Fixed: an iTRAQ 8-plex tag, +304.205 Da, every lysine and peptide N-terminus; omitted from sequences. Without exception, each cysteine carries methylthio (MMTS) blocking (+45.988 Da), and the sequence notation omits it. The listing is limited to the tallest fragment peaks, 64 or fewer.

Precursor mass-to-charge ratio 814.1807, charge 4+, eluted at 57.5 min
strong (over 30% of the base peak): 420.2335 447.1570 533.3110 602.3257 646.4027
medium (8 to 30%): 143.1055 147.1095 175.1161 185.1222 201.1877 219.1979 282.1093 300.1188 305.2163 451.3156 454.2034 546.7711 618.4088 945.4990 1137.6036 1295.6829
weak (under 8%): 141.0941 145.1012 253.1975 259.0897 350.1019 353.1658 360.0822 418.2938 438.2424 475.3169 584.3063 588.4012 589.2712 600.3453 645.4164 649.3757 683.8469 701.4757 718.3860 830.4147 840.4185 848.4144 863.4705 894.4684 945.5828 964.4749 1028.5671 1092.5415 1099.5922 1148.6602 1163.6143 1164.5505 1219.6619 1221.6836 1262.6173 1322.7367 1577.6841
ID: DLLPSDM[+15.9949]AVALLEAQAGTGHIIDPATSAR
Estimated probability: 90%
Calculated mass: 3252.6967 Da
Precursor error: -0.9 ppm
Explained intensity: 49%
Bonds covered: 9 of 28
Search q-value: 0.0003
Protein: Plectin (PLEC, Q15149)
Residues: 3184-3212
Taxon: Homo sapiens
Precursor neutral mass: 3252.694 Da
Residues whose order the peaks leave open: P4-M7, V9-Q15, G17-T18, G19-D23, P24-A28
Peak assignments:
y1 175.1161
PSD-H2O internal 282.1093
PSD internal 300.1188
SDM[+15.9949] internal 350.1019
b1 420.2335
y6-H2O 584.3063
y6 602.3257
a3 618.4088
b3 646.4027
y14++ 683.8469
y28+++ 945.4990
b7 1092.5415
b8-CH4SO 1099.5922
y11 1137.6036
b8 1163.6143
y13 1295.6829

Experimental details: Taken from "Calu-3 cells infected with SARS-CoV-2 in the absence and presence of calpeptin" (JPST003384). Organism: Homo sapiens. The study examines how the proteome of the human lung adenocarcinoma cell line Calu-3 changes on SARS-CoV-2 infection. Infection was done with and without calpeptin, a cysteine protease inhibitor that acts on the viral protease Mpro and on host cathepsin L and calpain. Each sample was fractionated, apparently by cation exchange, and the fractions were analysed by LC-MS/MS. The sample: strain: Calu-3; material: cells. The protease used was trypsin. Tandem mass spectra were obtained on TripleTOF 5600.